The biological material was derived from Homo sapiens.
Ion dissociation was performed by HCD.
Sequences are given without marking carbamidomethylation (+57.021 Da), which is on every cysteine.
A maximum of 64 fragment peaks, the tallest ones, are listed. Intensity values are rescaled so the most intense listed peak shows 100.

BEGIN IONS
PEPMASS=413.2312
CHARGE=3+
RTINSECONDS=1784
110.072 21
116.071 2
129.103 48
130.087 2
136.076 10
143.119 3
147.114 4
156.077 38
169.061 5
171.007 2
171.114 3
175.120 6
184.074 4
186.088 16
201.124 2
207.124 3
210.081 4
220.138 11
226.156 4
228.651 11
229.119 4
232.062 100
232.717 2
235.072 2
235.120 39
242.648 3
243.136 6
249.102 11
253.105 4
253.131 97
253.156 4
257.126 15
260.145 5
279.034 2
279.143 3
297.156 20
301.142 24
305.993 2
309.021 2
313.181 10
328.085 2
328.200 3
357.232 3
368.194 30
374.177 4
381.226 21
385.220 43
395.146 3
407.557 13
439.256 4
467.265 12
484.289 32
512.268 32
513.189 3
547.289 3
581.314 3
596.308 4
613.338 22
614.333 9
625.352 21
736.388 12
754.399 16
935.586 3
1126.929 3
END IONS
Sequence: KGQAVELMKPH (99%)
Modifications: none; Formula: C54H92N16O15S; Mass error: +5.6 ppm; Explained intensity: 64%; Bonds covered: 7 of 10; Measured neutral mass: 1236.672 Da; Order not shown by the fragments: K1-A4
Annotated peaks: y(1) +H = 156.077 | y(2) +P = 253.131 | y(3) +K = 381.226 | y(4) +M = 512.268 | y(5) +L = 625.352 | y(5)++ = 313.181 | y(6) +E = 754.399 | b(4) = 385.220 | b(5) +V = 484.289 | b(5)++ = 242.648 | b(6) +E = 613.338 | y(2)-H2O = 235.120 | y(6)-H2O = 736.388 | b(3)-NH3 = 297.156 | b(4)-NH3 = 368.194 | b(5)-NH3 = 467.265 | b(6)-NH3 = 596.308 | prec-NH3+++ = 407.557 | internal AV-CO = 143.119 | internal AV = 171.114 | internal GQ = 186.088 | internal VE-CO = 201.124 | internal KP = 226.156 | internal VE = 229.119 | internal EL = 243.136 | internal GQA = 257.126 | internal MK = 260.145 | internal ELM = 374.177 | immonium H = 110.072